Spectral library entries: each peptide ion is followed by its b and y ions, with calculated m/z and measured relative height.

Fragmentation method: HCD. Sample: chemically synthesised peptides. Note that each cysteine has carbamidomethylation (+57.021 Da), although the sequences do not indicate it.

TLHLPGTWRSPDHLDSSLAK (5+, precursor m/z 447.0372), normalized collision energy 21
147.113 / 13.7 (y1)
215.139 / 5.4 (b2)
218.150 / 6.1 (y2)
233.145 / 8.7 (b4(2+))
352.198 / 52.4 (b3)
367.208 / 6.5 (y7(2+))
465.282 / 11.0 (b4)
500.257 / 9.6 (b13(3+))
504.592 / 12.2 (y13(3+))
538.274 / 21.1 (y14(3+))
557.281 / 42.8 (y15(3+))
589.632 / 100.0 (y16(3+))
620.325 / 14.7 (y6)
627.327 / 12.6 (y17(3+))
634.315 / 5.5 (b17(3+))

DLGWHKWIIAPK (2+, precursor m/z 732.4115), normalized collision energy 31
147.113 / 16.0 (y1)
229.118 / 5.8 (b2)
244.166 / 100.0 (y2)
286.140 / 6.1 (b3)
315.203 / 33.4 (y3)
428.287 / 9.7 (y4)
462.230 / 2.2 (b7(2+))
472.219 / 1.8 (b4)
496.806 / 8.6 (y8(2+))
518.772 / 2.1 (b8(2+))
541.371 / 4.9 (y5)
575.314 / 1.8 (b9(2+))
589.845 / 6.2 (y9(2+))
609.278 / 13.9 (b5)
618.356 / 13.9 (y10(2+))
659.359 / 2.6 (b11(2+))
674.898 / 13.4 (y11(2+))
727.450 / 10.4 (y6)
737.373 / 10.9 (b6)
855.545 / 11.6 (y7)
923.452 / 13.2 (b7)
992.604 / 18.8 (y8)
1036.536 / 12.5 (b8)
1149.620 / 11.0 (b9)
1220.657 / 26.4 (b10)
1235.705 / 2.5 (y10)

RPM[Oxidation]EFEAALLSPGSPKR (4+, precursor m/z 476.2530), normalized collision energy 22
175.119 / 1.6 (y1)
201.102 / 0.6 (b3(2+))
254.161 / 10.4 (b2)
265.623 / 1.3 (b4(2+))
272.664 / 0.7 (y5(2+))
281.168 / 1.5 (y8(3+))
318.863 / 16.4 (y9(3+))
321.190 / 58.1 (y6(2+))
339.157 / 5.4 (b5(2+))
342.542 / 6.4 (y10(3+))
364.706 / 80.6 (y7(2+))
366.221 / 5.9 (y11(3+))
400.267 / 2.7 (y3)
401.197 / 3.5 (b3)
403.679 / 26.4 (b6(2+))
409.235 / 0.7 (y12(3+))
421.248 / 100.0 (y8(2+))
439.197 / 34.5 (b7(2+))
458.258 / 2.1 (y13(3+))
474.716 / 37.9 (b8(2+))
477.790 / 85.6 (y9(2+))
487.299 / 1.4 (y4)
513.309 / 60.5 (y10(2+))
530.239 / 26.8 (b4)
531.258 / 17.0 (b9(2+))
544.320 / 4.2 (y5)
548.827 / 59.0 (y11(2+))
587.800 / 1.8 (b10(2+))
613.349 / 17.3 (y12(2+))
631.316 / 0.6 (b11(2+))
641.373 / 31.1 (y6)
677.308 / 19.6 (b5)
686.883 / 1.0 (y13(2+))
728.405 / 16.2 (y7)
806.350 / 33.2 (b6)
841.489 / 3.9 (y8)
877.387 / 23.0 (b7)
948.424 / 24.7 (b8)
1061.508 / 4.4 (b9)

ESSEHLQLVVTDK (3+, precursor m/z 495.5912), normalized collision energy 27
147.113 / 22.4 (y1)
217.082 / 20.9 (b2)
231.632 / 7.7 (y4(2+))
262.140 / 13.3 (y2)
281.166 / 10.6 (y5(2+))
363.187 / 35.9 (y3)
406.183 / 2.7 (b7(2+))
462.256 / 100.0 (y4)
526.809 / 23.1 (y9(2+))
561.324 / 51.1 (y5)
591.330 / 9.6 (y10(2+))
612.317 / 7.8 (b11(2+))
634.846 / 88.3 (y11(2+))
674.408 / 36.3 (y6)
678.362 / 16.4 (y12(2+))
802.467 / 4.7 (y7)
924.442 / 4.2 (b8)